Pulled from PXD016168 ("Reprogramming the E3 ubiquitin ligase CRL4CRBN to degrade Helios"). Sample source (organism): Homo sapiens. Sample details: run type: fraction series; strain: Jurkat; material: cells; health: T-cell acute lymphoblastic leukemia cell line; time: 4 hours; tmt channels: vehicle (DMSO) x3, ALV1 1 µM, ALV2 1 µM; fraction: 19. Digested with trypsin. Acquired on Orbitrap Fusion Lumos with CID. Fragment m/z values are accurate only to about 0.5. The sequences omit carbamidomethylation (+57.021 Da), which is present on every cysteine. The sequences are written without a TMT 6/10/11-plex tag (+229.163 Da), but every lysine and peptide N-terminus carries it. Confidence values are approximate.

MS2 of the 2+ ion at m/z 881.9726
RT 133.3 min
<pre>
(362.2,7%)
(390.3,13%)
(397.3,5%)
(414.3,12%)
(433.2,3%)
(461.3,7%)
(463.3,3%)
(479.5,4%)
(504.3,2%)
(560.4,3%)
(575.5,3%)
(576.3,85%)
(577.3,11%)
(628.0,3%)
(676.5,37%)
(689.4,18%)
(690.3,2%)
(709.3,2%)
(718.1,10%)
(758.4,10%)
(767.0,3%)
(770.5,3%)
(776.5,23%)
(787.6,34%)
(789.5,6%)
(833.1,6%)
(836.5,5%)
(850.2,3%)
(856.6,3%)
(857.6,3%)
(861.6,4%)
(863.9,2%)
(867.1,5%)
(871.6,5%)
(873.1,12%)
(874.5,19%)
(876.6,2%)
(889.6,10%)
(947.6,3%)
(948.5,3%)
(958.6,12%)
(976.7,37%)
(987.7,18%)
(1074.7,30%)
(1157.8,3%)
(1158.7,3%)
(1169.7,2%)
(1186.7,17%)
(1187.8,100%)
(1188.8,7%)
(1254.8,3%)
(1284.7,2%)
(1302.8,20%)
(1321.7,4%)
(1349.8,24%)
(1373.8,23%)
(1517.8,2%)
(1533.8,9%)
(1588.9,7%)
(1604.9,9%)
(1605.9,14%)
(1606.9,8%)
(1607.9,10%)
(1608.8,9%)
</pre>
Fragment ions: 1187.8 = y11, 576.3 = b3, 976.7 = b7, 787.6 = y7, 1074.7 = y10, 1349.8 = b10, 1373.8 = y13, 776.5 = b5, 1302.8 = y12, 874.5 = y8, 689.4 = b4, 987.7 = y9, 1186.7 = b9, 390.3 = b1, 414.3 = y4, 958.6 = b7-H2O, 873.1 = precursor-H2O++, 758.4 = b5-H2O, 889.6 = b6, 1588.9 = b13, 461.3 = b2, 362.2 = a1, 1188.8 = y11 isotope, 871.6 = b6-H2O, 397.3 = y4-NH3, 1321.7 = a10, 861.6 = a6, 560.4 = y5-NH3, 433.2 = a2, 857.6 = y8-NH3, 856.6 = y8-H2O, 770.5 = y7-NH3, 1284.7 = y12-H2O, 1517.8 = b12, 690.3 = b4 isotope
What it could be: {"CADLSLSPIYPAAR": "firm, 99%"}
Modifications: only the fixed ones
Elemental formula: C75[13C]4H128N19[15N]O23S
Precursor error: +1.1 ppm
Taxon: Homo sapiens
Neutral mass: 1761.931 Da
Order not shown by the fragments: P8-I9, P11-A12